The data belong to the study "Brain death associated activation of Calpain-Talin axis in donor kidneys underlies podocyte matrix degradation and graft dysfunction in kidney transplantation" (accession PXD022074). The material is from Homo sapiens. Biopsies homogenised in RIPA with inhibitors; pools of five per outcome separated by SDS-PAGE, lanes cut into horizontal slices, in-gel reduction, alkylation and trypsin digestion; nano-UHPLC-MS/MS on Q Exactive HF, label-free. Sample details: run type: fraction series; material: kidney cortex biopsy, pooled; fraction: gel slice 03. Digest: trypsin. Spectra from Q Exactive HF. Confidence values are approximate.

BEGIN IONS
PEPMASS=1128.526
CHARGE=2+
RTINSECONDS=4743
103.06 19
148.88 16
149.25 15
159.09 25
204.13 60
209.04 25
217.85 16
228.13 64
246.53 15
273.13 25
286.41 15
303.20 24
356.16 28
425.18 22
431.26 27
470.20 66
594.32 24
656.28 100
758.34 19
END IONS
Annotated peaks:
204.13 → y2 +GK
303.20 → y3 +V
431.26 → y4 +Q
594.32 → y5 +Y
356.16 → b3 +C(pyrocam)VL
470.20 → b4 +N
656.28 → b5 +W
228.13 → internal LN
159.09 → W immonium
Candidate sequences:
1. C(pyrocam)VLNWFGDWSTEALYQVGK [40%]
2. another sequence or form [60%]
Neutral mass: 2255.037 Da